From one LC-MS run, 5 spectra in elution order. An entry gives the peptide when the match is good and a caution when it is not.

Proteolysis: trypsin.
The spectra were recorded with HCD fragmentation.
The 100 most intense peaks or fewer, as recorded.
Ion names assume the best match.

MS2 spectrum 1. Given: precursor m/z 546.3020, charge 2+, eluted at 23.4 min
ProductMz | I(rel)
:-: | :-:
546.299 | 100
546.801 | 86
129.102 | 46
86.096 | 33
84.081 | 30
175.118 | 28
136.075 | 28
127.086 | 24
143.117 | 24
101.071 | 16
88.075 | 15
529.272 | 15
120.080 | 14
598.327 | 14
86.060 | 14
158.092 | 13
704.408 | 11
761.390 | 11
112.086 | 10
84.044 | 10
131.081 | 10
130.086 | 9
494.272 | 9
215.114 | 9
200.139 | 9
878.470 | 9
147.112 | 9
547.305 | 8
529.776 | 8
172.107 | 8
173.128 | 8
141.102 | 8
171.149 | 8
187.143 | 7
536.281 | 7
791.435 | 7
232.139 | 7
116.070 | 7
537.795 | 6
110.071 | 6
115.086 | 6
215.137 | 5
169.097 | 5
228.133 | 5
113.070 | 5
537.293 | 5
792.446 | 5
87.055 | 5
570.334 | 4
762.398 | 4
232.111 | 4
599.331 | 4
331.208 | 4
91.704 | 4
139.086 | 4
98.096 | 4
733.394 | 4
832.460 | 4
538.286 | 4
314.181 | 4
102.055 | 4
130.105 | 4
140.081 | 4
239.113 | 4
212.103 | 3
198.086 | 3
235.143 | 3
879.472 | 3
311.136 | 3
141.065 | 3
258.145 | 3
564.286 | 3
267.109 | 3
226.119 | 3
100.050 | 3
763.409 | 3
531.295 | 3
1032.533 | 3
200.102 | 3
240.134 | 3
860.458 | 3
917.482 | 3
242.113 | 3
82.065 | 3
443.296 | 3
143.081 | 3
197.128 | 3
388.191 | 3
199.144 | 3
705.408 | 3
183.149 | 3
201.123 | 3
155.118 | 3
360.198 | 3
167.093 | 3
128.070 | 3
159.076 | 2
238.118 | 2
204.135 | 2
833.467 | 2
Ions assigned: y1 +R 175.12 | y2 +G 232.14 | y3 +V 331.21 | y4 +Y 494.27 | y6 +PI 704.41 | y7 +S 791.44 | y8 +S 878.47 | b3 +(cam)-RSS 388.19 | b5 +PI 598.33 | b6 +Y 761.39 | b7 +V 860.46 | b8 +G 917.48 | y1-17 158.09 | y2-17 215.11 | y3-17 314.18 | a3 360.20 | a5 570.33 | a6 733.39 | a7 832.46 | p-18^2+ 537.29 | p-17^2+ 537.80 | p^2+ 546.30 | immonium L/I 86.10 | immonium R-17 112.09 | immonium Y 136.08 | p^2+ M+1 546.80 | p^2+ M+2 547.31 | b5 M+1 599.33 | y6 M+1 705.41 | b6 M+1 762.40 | a7 M+1 833.47 | y8 M+1 879.47
Call: (cam)-RSSPIYVGR (65%)

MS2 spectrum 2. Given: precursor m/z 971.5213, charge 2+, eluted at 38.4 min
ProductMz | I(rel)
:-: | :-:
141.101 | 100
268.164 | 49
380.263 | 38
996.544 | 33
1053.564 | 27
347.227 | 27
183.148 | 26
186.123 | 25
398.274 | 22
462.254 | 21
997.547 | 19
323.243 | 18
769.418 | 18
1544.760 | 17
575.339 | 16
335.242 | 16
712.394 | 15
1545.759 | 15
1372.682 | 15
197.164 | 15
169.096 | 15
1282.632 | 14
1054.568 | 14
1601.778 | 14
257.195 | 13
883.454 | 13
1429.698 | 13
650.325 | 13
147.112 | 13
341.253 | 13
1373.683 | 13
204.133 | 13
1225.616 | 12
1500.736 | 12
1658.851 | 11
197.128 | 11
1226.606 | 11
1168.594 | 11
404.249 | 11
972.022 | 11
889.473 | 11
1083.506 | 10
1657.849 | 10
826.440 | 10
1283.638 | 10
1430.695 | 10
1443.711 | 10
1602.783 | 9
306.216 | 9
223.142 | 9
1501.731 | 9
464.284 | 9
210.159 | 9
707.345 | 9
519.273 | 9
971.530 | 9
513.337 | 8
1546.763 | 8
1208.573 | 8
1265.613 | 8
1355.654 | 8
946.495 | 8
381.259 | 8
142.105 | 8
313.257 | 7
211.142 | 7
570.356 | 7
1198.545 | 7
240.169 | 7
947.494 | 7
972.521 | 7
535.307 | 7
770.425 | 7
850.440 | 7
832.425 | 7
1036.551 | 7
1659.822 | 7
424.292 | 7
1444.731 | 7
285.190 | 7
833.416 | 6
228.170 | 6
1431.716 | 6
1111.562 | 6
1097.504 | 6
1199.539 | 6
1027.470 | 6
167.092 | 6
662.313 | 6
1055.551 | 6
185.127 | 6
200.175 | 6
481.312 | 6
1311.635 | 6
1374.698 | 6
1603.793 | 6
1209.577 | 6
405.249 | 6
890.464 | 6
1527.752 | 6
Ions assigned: y1 +K 147.11 | y3 +SL 347.23 | y4 +D 462.25 | y5 +L 575.34 | y6 +H(cam) 769.42 | y7 +N 883.45 | y8 +L 996.54 | y9 +G 1053.56 | y10 +D 1168.59 | y11 +N 1282.63 | y12 +F 1429.70 | y13 +A 1500.74 | y14 +T 1601.78 | b2 +KV 228.17 | b3 +I 341.25 | b5 +TA 513.34 | b8 +FND 889.47 | b9 +G 946.50 | y11-17 1265.61 | b2-18 210.16 | b2-17 211.14 | b3-18 323.24 | b4-18 424.29 | b15-17^2+ 833.42 | a2 200.18 | a3 313.26 | y6 M+1 770.43 | b9 M+1 947.49 | y8 M+1 997.55 | y9 M+1 1054.57 | y11 M+1 1283.64 | y12 M+1 1430.70 | y13 M+1 1501.73 | y14 M+1 1602.78 | y14 M+2 1603.79
Call: KVITAFNDGLNH(cam)LDSLK (70%)

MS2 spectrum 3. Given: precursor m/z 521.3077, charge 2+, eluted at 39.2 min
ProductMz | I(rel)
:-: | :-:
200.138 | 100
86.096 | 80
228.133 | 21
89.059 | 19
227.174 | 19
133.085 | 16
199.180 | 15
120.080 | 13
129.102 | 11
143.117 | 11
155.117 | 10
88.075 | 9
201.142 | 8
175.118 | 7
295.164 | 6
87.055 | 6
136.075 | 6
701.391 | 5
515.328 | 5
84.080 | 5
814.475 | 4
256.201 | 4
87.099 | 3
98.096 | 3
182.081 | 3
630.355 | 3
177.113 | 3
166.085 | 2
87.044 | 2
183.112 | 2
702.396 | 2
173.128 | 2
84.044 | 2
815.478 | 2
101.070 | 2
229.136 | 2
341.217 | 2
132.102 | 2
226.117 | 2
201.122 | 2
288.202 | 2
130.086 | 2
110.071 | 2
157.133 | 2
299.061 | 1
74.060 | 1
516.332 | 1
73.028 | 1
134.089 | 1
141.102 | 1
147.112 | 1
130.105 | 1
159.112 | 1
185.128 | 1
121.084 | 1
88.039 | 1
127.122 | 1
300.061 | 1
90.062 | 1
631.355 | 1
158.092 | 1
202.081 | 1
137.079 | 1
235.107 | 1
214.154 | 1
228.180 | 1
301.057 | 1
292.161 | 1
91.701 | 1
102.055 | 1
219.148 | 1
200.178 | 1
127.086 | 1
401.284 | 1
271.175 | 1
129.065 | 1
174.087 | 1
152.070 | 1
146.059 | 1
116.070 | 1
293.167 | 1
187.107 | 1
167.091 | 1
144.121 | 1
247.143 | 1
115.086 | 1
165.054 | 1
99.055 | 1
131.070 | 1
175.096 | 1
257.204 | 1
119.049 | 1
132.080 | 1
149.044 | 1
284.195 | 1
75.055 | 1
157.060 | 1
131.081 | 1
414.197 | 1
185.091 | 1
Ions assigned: y1 +R 175.12 | y2 +I 288.20 | y3 +L 401.28 | y4 +N 515.33 | y5 +D 630.36 | y6 +A 701.39 | y7 +L 814.48 | b2 +(cam)-GL 228.13 | b3 +L 341.22 | y1-17 158.09 | y2-17 271.18 | a1 87.06 | a2 200.14 | int(LA-28) 157.13 | int(LA) 185.13 | int(LL-28) 199.18 | int(LL) 227.17 | int(LADN) 414.20 | immonium L/I 86.10 | immonium D 88.04 | immonium L/I M+1 87.10 | a2 M+1 201.14 | int(LL) M+1 228.18 | b2 M+1 229.14 | y4 M+1 516.33 | y5 M+1 631.36 | y6 M+1 702.40 | y7 M+1 815.48
Call: (cam)-GLLADNLIR (70%)

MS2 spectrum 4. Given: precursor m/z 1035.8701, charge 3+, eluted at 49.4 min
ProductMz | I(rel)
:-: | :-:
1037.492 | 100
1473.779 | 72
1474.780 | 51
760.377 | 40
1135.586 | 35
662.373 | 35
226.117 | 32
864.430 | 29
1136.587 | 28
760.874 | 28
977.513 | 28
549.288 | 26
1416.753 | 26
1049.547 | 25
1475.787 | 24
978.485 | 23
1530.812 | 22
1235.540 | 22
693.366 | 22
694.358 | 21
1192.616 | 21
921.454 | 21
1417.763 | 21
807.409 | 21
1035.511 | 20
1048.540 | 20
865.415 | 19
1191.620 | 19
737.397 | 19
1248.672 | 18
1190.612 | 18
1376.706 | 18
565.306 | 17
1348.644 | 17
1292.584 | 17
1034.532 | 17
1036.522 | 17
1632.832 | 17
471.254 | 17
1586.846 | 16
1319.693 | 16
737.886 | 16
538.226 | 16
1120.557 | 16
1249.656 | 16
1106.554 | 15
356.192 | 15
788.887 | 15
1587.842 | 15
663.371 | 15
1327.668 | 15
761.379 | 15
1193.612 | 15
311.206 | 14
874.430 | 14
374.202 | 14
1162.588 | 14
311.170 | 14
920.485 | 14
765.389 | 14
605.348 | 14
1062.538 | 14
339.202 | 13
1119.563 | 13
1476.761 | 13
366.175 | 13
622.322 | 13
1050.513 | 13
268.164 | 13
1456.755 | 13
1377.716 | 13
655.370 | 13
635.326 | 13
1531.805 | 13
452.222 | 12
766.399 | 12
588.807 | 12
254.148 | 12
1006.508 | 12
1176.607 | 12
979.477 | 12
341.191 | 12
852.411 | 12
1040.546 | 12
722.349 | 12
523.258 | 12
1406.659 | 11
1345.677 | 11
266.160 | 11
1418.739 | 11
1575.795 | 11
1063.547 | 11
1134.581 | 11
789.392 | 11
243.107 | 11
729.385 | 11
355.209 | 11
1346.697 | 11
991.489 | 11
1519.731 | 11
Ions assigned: y3 +AHK 355.21 | y5 +LH 605.35 | y7 +SD 807.41 | y8 +L 920.49 | y11 +LSA 1191.62 | y13 +GA 1319.69 | y14 +P 1416.75 | b13 1346.70 | b15^2+ +DD 788.89 | y2-18 266.16 | b14-18^2+ 722.35 | b15^2+ M+1 789.39 | y11 M+1 1192.62 | y11 M+2 1193.61 | y14 M+1 1417.76
Call: K(glut)VADALANAAGHLDDLPGALSALSDLHAHK (35%)

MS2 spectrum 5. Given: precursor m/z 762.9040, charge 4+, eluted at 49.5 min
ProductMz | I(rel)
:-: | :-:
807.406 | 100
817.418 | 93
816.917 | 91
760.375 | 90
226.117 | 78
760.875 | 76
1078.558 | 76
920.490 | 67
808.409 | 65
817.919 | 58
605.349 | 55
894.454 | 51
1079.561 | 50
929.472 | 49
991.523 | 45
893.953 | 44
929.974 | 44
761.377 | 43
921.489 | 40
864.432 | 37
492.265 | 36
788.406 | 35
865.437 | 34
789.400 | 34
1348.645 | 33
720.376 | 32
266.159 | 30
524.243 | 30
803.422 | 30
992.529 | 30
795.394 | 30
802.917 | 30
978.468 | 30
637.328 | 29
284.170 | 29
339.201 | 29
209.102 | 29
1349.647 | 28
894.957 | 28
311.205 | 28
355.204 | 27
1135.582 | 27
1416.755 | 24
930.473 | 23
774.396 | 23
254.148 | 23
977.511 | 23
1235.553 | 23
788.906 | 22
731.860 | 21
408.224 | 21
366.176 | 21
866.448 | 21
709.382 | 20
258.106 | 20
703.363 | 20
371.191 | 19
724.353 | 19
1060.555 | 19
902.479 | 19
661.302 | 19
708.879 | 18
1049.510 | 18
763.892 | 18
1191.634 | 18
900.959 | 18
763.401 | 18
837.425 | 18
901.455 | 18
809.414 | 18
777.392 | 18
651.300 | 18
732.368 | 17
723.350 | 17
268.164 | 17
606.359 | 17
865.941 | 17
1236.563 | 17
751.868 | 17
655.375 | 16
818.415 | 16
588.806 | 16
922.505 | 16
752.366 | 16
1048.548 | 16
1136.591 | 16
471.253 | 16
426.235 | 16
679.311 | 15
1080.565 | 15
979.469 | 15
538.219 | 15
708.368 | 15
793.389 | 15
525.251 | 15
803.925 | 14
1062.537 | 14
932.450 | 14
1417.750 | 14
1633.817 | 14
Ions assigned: y2 +HK 284.17 | y3 +A 355.20 | y4 +H 492.27 | y5 +L 605.35 | y6 +D 720.38 | y7 +S 807.41 | y8 +L 920.49 | y9 +A 991.52 | y10 +S 1078.56 | y11 +L 1191.63 | y14 +PGA 1416.76 | y14^2+ 708.88 | b4 471.25 | b6 +AL 655.38 | b12^2+ 588.81 | b15^2+ +LDD 760.38 | b16^2+ +L 816.92 | b18^2+ +PG 893.95 | b19^2+ +A 929.47 | y2-18 266.16 | y7-18 789.40 | y8-18 902.48 | y10-18 1060.56 | b2-17 268.16 | b3-17 339.20 | b7-17 709.38 | b15-17^2+ 751.87 | int(HA) 209.10 | int(PGA) 226.12 | int(ADA) 258.11 | int(HLD) 366.18 | int(ADAL) 371.19 | int(PGALS) 426.24 | b15-17^2+ M+1 752.37 | b15^2+ M+1 760.88 | b15^2+ M+2 761.38 | y7 M+1 808.41 | y7 M+2 809.41 | b16^2+ M+1 817.42 | b16^2+ M+2 817.92 | b16^2+ M+3 818.42 | b18^2+ M+1 894.45 | b18^2+ M+2 894.96 | y8 M+1 921.49 | b19^2+ M+1 929.97 | b19^2+ M+2 930.47 | y9 M+1 992.53 | y10 M+1 1079.56 | y10 M+2 1080.57 | y14 M+1 1417.75
Call: (cam)-KVADALANAAGHLDDLPGALSALSDLHAHK (75%)